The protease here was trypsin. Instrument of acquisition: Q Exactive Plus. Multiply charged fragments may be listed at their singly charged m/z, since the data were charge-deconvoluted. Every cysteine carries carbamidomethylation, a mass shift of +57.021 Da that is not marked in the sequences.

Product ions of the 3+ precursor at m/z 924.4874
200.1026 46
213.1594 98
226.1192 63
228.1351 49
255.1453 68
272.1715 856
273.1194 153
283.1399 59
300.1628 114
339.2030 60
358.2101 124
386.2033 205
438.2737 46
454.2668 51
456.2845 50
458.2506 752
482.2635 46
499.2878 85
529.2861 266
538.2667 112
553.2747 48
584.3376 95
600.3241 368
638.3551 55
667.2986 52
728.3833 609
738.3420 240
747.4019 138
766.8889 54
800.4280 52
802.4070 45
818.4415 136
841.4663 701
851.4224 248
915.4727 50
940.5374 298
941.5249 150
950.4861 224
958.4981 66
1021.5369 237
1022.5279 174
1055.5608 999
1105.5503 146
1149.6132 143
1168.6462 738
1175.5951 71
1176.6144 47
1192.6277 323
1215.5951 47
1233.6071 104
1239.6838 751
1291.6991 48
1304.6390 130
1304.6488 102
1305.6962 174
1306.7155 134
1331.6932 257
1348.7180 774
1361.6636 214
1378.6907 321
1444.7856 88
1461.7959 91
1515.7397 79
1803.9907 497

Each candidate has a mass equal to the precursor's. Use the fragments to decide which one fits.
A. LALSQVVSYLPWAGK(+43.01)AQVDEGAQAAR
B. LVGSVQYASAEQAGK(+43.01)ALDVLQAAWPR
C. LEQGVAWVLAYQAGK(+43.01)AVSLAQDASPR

B: LVGSVQYASAEQAGK(+43.01)ALDVLQAAWPR.

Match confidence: 0.90
Assignments:
272.1715: y2
458.2506: y3
529.2861: y4
600.3241: y5
728.3833: y6
841.4663: y7
940.5374: y8
1055.5608: y9
1168.6462: y10
1239.6838: y11
213.1594: b2
456.2845: b5
584.3376: b6
747.4019: b7
818.4415: b8
1105.5503: b11
1233.6071: b12
1304.6488: b13
1361.6636: b14
766.8889: b15 2+
802.4070: b16 2+
255.1453: y2-NH3
339.2030: b4-H2O
438.2737: b5-H2O
800.4280: b8-H2O
958.4981: b10-H2O
1215.5951: b12-H2O
1515.7397: b15-NH3
200.1026: internal-QA
228.1351: internal-VQ